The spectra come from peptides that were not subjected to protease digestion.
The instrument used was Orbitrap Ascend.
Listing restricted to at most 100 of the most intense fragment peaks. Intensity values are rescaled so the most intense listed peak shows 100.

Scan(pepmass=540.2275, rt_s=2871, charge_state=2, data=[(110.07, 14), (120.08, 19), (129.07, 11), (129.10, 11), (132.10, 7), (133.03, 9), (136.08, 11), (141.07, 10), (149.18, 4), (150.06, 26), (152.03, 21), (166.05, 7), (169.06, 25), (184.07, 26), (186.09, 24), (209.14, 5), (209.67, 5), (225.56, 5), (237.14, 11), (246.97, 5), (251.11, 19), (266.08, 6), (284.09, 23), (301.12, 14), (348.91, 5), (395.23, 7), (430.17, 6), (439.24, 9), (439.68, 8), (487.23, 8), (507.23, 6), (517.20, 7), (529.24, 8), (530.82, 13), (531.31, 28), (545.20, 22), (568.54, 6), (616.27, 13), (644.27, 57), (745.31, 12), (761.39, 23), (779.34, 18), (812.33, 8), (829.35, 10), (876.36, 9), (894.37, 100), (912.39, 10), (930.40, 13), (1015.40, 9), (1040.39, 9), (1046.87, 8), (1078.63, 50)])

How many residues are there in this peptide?
The peptide has 9 residues.

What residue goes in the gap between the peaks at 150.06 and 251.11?
Between the peaks lies a gap of 101.05, matching threonine (T), for which the residue mass is 101.05.

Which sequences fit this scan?
GQDYEHVTM
Est. probability: 99%

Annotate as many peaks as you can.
{"y7": 894.37, "y1": 150.06, "b2-NH3": 169.06, "b2": 186.09, "b3-NH3": 284.09, "DYEH internal": 545.20, "y2": 251.11, "y6": 779.34, "Imm-H": 110.07, "b3": 301.12, "b8": 930.40, "Imm-Y": 136.08, "HV internal": 237.14, "b7": 829.35, "b8-H2O": 912.39, "y7-H2O": 876.36, "YEHV internal": 529.24, "b7-NH3": 812.33, "y4": 487.23, "YEH internal": 430.17, "HV-CO internal": 209.14}

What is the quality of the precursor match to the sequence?
Theory gives m/z 540.2268; the error is then +1.4 ppm.

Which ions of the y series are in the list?
y1, y2, y4, y6 and y7.

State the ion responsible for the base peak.
The peak at m/z 894.37 is assigned to y7, which represents the last 7 residues (DYEHVTM), charge 1+.